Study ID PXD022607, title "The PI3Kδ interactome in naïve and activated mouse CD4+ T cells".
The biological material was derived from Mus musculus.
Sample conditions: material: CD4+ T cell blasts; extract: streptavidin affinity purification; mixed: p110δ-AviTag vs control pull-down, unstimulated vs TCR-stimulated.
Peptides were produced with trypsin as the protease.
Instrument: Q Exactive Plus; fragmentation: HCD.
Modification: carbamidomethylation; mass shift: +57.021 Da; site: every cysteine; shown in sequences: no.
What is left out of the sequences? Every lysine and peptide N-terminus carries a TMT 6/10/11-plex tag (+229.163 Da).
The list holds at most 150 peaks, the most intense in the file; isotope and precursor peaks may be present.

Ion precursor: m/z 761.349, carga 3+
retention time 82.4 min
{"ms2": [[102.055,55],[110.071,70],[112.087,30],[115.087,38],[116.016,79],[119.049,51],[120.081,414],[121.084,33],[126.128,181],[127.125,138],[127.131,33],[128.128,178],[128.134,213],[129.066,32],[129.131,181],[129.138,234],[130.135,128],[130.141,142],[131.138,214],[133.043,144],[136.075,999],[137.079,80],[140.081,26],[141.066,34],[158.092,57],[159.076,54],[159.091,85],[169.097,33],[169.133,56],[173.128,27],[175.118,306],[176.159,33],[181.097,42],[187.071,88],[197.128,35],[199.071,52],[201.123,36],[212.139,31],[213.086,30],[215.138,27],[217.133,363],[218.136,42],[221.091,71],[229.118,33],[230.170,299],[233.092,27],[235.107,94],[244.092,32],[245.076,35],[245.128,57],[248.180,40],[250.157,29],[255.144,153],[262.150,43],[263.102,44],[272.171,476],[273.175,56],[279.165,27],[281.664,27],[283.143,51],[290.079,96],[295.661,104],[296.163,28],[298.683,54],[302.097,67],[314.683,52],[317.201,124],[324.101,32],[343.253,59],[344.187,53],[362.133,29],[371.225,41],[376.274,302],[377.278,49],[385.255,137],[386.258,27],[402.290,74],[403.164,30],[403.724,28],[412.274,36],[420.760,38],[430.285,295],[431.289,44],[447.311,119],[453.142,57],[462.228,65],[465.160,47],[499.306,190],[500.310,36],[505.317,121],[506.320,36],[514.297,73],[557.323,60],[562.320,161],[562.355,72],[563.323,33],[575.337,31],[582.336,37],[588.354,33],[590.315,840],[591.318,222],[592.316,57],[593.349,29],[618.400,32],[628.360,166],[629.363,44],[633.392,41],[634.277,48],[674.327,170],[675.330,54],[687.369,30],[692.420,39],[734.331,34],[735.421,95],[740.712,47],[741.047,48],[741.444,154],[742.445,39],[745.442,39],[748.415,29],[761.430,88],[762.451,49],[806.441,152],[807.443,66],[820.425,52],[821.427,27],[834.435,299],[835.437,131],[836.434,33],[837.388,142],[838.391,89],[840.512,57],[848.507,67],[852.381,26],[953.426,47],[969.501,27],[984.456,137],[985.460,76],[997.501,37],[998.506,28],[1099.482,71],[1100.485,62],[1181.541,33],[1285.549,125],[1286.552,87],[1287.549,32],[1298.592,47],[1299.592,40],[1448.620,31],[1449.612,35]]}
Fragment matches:
175.118,y1
272.171,y2
385.255,y3
514.297,y4
674.327,y5
837.388,y6
984.456,y7
1099.482,y8
1285.549,y10
1448.620,y11
317.201,b1
430.285,b2
590.315,b3
687.369,b4
834.435,b5
997.501,b6
1298.592,b9
158.092,y1-NH3
255.144,y2-NH3
634.277,y10-H2O²⁺
412.274,b2-H2O
402.290,a2
562.320,a3
806.441,a5
969.501,a6
159.076,internal GE-CO
187.071,internal GE
217.133,internal PF-CO
221.091,internal YG
235.107,internal DF-CO
245.076,internal ED
245.128,internal PF
263.102,internal DF
290.079,internal CE
302.097,internal GED
324.101,internal YC
403.164,internal CEI
453.142,internal YCE
465.160,internal YGED
102.055,immonium E
112.087,immonium R-NH3
120.081,immonium F
133.043,immonium C(cam)
136.075,immonium Y
230.170,intact tag
126.128,tag reporter
127.125,tag reporter
127.131,tag reporter
128.128,tag reporter
128.134,tag reporter
129.131,tag reporter
129.138,tag reporter
130.135,tag reporter
130.141,tag reporter
131.138,tag reporter
121.084,immonium F isotope
137.079,immonium Y isotope
218.136,internal PF-CO isotope
273.175,y2 isotope
386.258,y3 isotope
431.289,b2 isotope
563.323,a3 isotope
591.318,b3 isotope
675.330,y5 isotope
807.443,a5 isotope
835.437,b5 isotope
836.434,b5 2nd isotope
838.391,y6 isotope
985.460,y7 isotope
998.506,b6 isotope
1100.485,y8 isotope
1286.552,y10 isotope
1287.549,y10 2nd isotope
1299.592,b9 isotope
1449.612,y11 isotope
First choice: SLCPFYGEDFYCEIPR, 0.99
Modified residues: only the fixed ones
Molecular formula: C101[13C]4H149N22[15N]O30S2
Matched intensity: 71%
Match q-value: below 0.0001
Species: Mus musculus
Order not shown by the fragments: G7-E8